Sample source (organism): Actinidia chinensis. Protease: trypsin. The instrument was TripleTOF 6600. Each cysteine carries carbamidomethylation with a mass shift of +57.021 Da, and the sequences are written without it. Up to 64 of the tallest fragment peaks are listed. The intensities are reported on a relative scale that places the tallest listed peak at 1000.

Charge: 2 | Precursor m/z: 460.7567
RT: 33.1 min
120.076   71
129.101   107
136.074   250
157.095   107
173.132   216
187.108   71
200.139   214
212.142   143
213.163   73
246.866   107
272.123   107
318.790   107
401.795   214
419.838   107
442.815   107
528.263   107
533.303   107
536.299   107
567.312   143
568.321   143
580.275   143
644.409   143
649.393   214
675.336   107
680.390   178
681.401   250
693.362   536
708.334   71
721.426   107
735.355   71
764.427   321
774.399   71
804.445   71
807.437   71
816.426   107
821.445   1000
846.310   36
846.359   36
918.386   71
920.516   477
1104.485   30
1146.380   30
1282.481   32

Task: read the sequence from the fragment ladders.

With m/z 460.7567 and charge 2+, the precursor has a neutral mass of 919.499 Da.

y ions: C-terminus first, starting mass water plus a proton (19.018):
y? 536.299: +517.281 = an unread stretch
y? 649.393: +113.094 = L/I
y? 764.427: +115.034 = D
y? 821.445: +57.018 = G
End of the y ladder to MH+: 99.06 = V

b-ion series, N-terminus onward, starting at 1.007 (a proton):
b? 157.095: +156.088 = tentatively R, or G + V, order unknown
b? 272.123: +115.028 = D
b? 774.399: +502.276 = an unread stretch
From the final b ion to the whole peptide (MH+ minus water): 128.10 = K

Given the precursor mass, the b ion at 774.399 and the y ion at 536.299 break bonds that are 389.18 apart: an unread stretch

Sequence with mass gaps: VGDL<389.18>K. L is written for L/I.

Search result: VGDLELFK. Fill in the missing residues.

389.18 = ELF (calculated 389.195)
Whole peptide: calculated 919.501 Da, measured 919.499.

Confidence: 99%
Matched peaks:
a2+	129.101
b2+	157.095
b3+	272.123
y4+	536.299
y5+	649.393
y6+	764.427
b7+	774.399
y7+	821.445